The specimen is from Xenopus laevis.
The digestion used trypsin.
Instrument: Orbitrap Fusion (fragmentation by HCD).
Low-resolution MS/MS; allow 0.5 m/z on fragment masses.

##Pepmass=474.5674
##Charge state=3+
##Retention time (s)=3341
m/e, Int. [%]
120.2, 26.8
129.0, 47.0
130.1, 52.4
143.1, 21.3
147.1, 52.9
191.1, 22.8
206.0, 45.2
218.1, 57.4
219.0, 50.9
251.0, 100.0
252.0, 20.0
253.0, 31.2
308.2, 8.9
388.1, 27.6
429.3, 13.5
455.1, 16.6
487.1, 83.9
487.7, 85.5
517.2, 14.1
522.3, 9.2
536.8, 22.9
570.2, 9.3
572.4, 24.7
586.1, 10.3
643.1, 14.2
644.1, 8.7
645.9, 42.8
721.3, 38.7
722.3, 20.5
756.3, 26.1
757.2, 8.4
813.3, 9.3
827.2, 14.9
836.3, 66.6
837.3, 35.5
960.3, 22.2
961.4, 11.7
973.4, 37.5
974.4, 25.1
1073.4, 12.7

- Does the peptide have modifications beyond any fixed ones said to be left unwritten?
  No.

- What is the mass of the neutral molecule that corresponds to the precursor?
  The neutral mass is 1420.680 Da, from (m/z − 1.00728) × 3.

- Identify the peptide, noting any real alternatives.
  MFAVHDGFEGLAK 99%

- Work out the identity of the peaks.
  129.0 is y1-18, 147.1 is y1, 218.1 is y2, 251.0 is a2, 388.1 is y4, 487.1 is y9^2, 517.2 is y5, 536.8 is y10^2, 572.4 is y11^2, 586.1 is b5, 645.9 is y12^2, 721.3 is y7, 722.3 is y7 isotope, 836.3 is y8, 837.3 is y8 isotope, 973.4 is y9, 974.4 is y9 isotope, 1073.4 is b10-18

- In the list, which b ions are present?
  b5.